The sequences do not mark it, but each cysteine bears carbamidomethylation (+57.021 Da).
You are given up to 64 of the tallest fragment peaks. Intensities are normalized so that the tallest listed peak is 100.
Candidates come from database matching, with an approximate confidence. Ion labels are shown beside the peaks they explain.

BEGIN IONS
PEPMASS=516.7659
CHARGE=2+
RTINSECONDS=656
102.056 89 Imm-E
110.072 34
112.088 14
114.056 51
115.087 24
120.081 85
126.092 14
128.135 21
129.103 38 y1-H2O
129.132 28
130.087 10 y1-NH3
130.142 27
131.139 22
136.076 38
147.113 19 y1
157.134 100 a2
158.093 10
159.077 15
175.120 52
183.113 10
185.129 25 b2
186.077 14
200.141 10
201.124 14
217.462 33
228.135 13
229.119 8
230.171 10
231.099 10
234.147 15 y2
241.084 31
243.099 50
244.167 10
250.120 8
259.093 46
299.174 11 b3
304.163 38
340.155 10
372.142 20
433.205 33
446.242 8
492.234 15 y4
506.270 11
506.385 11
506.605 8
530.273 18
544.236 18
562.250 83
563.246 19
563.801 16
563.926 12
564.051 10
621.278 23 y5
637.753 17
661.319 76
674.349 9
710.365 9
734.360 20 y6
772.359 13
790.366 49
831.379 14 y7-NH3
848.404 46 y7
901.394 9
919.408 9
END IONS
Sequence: AINLEEESK
Estimated confidence: very strong
PTMs: none
Elemental formula: C43H73N11O18
Monoisotopic mass: 1031.5135 Da
Precursor mass error: +3.6 ppm
Share of listed intensity explained: 26%
Backbone bonds with an ion: 6 of 8
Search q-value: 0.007
Precursor neutral mass: 1031.517 Da
Residues the ladder does not order: A1-I2

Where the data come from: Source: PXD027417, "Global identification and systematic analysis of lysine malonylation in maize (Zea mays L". Source organism: Zea mays. Conditions of this sample: strain: Qingnong-11; material: young leaves; time: four-leaf stage; setting: greenhouse, 25 °C; extract: anti-malonyllysine antibody enrichment of tryptic peptides. Digestion enzyme: trypsin. The instrument in this experiment was Q Exactive Plus; ions were fragmented by HCD.